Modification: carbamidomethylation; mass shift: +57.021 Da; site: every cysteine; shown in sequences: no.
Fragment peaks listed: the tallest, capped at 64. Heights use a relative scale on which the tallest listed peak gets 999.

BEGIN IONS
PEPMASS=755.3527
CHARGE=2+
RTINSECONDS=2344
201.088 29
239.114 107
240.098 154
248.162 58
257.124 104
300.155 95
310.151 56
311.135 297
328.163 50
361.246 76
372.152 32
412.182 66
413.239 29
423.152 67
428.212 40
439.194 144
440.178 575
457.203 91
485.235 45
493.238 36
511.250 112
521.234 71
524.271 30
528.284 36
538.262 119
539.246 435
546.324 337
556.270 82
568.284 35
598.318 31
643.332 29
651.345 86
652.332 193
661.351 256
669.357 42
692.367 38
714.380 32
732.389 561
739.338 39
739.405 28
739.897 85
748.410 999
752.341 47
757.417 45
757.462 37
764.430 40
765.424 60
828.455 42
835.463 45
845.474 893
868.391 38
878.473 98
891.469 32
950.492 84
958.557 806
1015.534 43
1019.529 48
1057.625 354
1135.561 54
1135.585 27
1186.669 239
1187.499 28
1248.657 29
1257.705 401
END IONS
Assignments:
y(5)+: 692.367
y(7)+: 878.473
y(8)+: 1015.534
b(8)-H2O++: 457.203
b(9)-H2O++: 521.234
Best hit: DSEYHSVIQEFR
ID confidence: 90%
Runners-up: none found
Formula: C66H96N18O23
Precursor mass error: +0.8 ppm
Intensity explained: 4%
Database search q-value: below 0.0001
Precursor neutral mass: 1508.691 Da

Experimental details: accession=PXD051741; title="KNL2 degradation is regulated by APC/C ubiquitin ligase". Organism: Arabidopsis thaliana. Experimental condition: extract: IgG bead affinity purification, in-gel tryptic digest. Digested with trypsin. Run on maXis.